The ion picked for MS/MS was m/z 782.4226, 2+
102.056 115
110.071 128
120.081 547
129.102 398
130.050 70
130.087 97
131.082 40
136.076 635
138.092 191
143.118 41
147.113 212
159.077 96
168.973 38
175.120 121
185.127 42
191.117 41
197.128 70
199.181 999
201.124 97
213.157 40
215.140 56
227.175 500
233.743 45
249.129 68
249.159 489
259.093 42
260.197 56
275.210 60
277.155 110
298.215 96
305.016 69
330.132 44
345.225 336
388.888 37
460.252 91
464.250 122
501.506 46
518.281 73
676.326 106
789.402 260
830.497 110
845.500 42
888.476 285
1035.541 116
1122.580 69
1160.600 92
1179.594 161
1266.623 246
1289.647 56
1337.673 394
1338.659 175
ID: LIASGSFVITDDGIR
Chance of being right: 0.99
Next best: none in contention
PTMs: none
Mass error: +0.1 ppm
Matched intensity: 56%
Backbone bonds with an ion: 11 of 14
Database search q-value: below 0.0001
Order not shown by the fragments: T10-D11, G13-I14
Assigned peaks: 120.081 imm F, 131.082 internal-AS-CO, 159.077 internal-AS, 175.120 y(1), 185.127 internal-IA, 197.128 internal-IT-H2O, 199.181 a(2), 215.140 internal-IT, 227.175 b(2), 298.215 b(3), 345.225 y(3), 460.252 y(4), 518.281 y(9)²⁺, 676.326 y(6), 789.402 y(7), 888.476 y(8), 1035.541 y(9), 1122.580 y(10), 1179.594 y(11), 1266.623 y(12), 1337.673 y(13)

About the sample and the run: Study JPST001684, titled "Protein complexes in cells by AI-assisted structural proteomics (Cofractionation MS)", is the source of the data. The sample was sourced from Bacillus subtilis subsp. subtilis str. 168. Recorded for this sample: strain: 168. Digested with trypsin. Data were collected on Q Exactive.